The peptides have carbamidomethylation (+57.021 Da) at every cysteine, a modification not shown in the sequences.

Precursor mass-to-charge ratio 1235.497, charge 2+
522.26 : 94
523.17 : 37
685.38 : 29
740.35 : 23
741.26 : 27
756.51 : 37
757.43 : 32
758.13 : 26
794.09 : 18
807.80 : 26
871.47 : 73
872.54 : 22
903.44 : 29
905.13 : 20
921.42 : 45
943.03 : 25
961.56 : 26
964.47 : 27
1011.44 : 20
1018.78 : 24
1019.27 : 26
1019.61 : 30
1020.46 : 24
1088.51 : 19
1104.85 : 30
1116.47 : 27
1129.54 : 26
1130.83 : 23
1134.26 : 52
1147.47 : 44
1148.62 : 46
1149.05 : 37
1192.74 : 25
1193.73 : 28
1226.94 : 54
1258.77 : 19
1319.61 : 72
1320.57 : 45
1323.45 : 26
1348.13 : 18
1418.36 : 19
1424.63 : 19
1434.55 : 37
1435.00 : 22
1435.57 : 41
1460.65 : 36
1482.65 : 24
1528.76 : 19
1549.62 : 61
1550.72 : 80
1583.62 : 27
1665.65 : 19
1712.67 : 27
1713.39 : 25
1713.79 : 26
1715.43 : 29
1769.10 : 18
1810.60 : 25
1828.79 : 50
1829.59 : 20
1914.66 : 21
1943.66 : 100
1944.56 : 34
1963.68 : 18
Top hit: QAAEQDDYDDGDEFDAYSFIR
Match confidence: 99%
Mods: none
Theoretical neutral mass: 2468.9881 Da
Matched intensity: 39%
Backbone bonds with an ion: 9 of 20
Peak annotations: 522.26 -> y4; 523.17 -> y4 M+1; 685.38 -> y5; 740.35 -> b7-H2O; 741.26 -> b7-NH3; 756.51 -> y6; 871.47 -> y7; 872.54 -> y7 M+1; 903.44 -> b8-H2O; 921.42 -> b8; 1019.27 -> b9-NH3; 1129.54 -> y9-H2O; 1147.47 -> y9; 1226.94 -> p-H2O²⁺; 1319.61 -> y11; 1320.57 -> y11 M+1; 1323.45 -> b12; 1434.55 -> y12; 1549.62 -> y13; 1712.67 -> y14

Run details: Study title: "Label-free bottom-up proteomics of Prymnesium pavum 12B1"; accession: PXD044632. Biological source: Prymnesium parvum. Lyophilized cells lysed in urea/SDS buffer, sonicated, reduced (DTT), alkylated (IAA), trypsin digested; nanoLC C18 (150 mm) 183-min gradient, Orbitrap Fusion positive mode, data-dependent HCD with ion-trap MS2. Conditions of this sample: strain: 12B1; material: lyophilized cell pellet; extract: tryptic peptides (urea/SDS lysate). The protease here was trypsin. Acquisition details: instrument Orbitrap Fusion, fragmentation CID. Fragment tolerance: 0.5 m/z.